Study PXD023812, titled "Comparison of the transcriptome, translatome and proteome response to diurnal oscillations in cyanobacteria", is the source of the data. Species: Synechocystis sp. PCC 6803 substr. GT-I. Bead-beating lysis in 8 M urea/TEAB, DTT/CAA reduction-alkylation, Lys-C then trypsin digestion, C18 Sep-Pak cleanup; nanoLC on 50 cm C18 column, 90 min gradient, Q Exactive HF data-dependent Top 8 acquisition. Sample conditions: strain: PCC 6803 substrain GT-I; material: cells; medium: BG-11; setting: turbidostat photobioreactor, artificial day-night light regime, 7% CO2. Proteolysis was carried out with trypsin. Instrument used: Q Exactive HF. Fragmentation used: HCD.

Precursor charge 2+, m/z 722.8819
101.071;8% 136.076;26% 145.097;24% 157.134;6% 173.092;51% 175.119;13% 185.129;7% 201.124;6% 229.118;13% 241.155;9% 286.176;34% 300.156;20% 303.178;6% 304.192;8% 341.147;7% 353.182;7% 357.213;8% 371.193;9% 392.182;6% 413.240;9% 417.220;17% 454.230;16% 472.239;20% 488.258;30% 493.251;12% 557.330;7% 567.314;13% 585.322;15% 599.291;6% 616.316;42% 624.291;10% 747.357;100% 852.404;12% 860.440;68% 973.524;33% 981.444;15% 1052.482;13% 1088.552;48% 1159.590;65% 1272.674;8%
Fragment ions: 747.357 = y6, 860.440 = y7, 1159.590 = y10, 173.092 = b2, 1088.552 = y9, 616.316 = y5, 286.176 = b3, 973.524 = y8, 488.258 = y4, 145.097 = a2, 472.239 = b5, 300.156 = int. IAD, 417.220 = y3, 454.230 = b5-18, 585.322 = b6, 567.314 = b6-18, 229.118 = int. DL, 175.119 = y1, 371.193 = int. AIAD, 413.240 = int. IADL, 357.213 = b4, 101.071 = imm Q, 1272.674 = y11, 185.129 = int. AI, 557.330 = a6, 157.134 = int. AI-28, 599.291 = y5-17, 201.124 = int. DL-28, 303.178 = y2
Proposed sequence: TAIADLLMQANQR, probability 99%
Elemental formula: C60H105N19O20S
Calculated mass: 1443.7504 Da
Intensity explained: 85%
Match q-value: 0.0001
Organism: Synechocystis sp.
Neutral mass: 1443.749 Da
Residues the ladder does not order: T1-A2